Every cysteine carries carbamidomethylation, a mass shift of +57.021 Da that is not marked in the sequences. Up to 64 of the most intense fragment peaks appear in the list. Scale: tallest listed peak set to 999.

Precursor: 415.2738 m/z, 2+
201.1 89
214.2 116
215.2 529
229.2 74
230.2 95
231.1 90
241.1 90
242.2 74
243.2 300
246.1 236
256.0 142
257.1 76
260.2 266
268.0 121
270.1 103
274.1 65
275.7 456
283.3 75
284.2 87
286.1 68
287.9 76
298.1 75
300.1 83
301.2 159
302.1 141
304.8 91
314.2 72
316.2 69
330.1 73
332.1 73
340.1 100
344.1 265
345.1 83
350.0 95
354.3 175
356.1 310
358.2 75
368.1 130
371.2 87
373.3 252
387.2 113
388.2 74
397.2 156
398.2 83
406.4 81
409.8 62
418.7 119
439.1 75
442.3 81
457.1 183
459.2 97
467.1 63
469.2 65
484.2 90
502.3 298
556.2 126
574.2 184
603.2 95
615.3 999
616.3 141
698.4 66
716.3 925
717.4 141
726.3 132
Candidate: LTIELLK (secure, 99%)
Explained intensity: 40%
Bond coverage: 5 of 6
Protein: Uncharacterized protein (zpdP, S5DQA5)
Position in protein: 4-10
Measured neutral mass: 828.533 Da
Residues the ladder does not order: L6-K7
Annotation:
ion	m/z
b2	215.2
y2	260.2
a3	300.1
y3	373.3
precursor-H2O²⁺	406.4
b4-H2O	439.1
b4	457.1
y4	502.3
y5	615.3
y5 13C	616.3
y6-H2O	698.4
y6	716.3
y6 13C	717.4

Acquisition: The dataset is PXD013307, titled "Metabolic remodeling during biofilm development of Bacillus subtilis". The biological source of the sample is Bacillus subtilis subsp. subtilis NCIB 3610 = ATCC 6051 = DSM 10. The sample: strain: NCIB 3610; material: pellicle biofilm cells; time: 28 h. The digest was prepared with trypsin. Fragmentation type: HCD. Fragment m/z values are accurate only to about 0.5.